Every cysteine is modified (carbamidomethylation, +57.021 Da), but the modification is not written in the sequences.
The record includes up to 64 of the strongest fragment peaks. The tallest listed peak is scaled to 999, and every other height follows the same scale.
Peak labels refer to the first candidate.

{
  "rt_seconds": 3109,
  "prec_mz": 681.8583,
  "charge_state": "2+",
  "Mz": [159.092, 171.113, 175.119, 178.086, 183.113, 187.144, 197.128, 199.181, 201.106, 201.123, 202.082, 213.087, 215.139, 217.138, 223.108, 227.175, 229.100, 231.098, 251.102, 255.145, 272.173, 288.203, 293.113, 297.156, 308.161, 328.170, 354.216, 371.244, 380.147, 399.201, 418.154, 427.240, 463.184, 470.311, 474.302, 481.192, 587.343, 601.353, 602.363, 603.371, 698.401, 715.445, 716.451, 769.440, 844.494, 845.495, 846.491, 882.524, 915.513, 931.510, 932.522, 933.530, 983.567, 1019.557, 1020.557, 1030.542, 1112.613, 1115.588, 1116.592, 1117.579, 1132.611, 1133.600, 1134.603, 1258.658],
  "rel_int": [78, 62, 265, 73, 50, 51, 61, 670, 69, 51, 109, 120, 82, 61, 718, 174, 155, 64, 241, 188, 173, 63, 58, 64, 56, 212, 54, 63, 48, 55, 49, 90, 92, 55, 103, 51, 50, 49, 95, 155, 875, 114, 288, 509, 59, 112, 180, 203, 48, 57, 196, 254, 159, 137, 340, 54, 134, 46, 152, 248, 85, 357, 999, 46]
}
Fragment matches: 175.119: y1 +R; 272.173: y2 +P; 371.244: y3 +V; 470.311: y4 +V; 601.353: y5 +M; 698.401: y6 +P; 769.440: y7 +A; 882.524: y8 +L; 983.567: y9 +T; 1112.613: y10 +E; 251.102: b2 +SY; 380.147: b3 +E; 481.192: b4 +T; 255.145: y2-NH3; 354.216: y3-NH3; 1258.658: y11-NH3; 463.184: b4-H2O; 223.108: a2; 328.170: internal PMV; 427.240: internal PMVV
Putative peptide: SYETLAPMVVPR
Assignment confidence: secure
Modifications: none
Elemental formula: C61H99N15O18S
Calculated mass: 1361.7013 Da
Source protein: V-type proton ATPase subunit C (MMYC01_208861, A0A175VV73)
Residues: 200-211

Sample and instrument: Biological source: Madurella mycetomatis. Sample conditions: strain: MM55; material: mycelia; treatment: iron limitation; time: 7 days; medium: iron-deplete yeast nitrogen base with glucose and glutamine, pH 6.5; extract: SDS lysate, FASP tryptic digest. Proteins were proteolysed with trypsin. MS2 spectra: HCD, acquired on Q Exactive.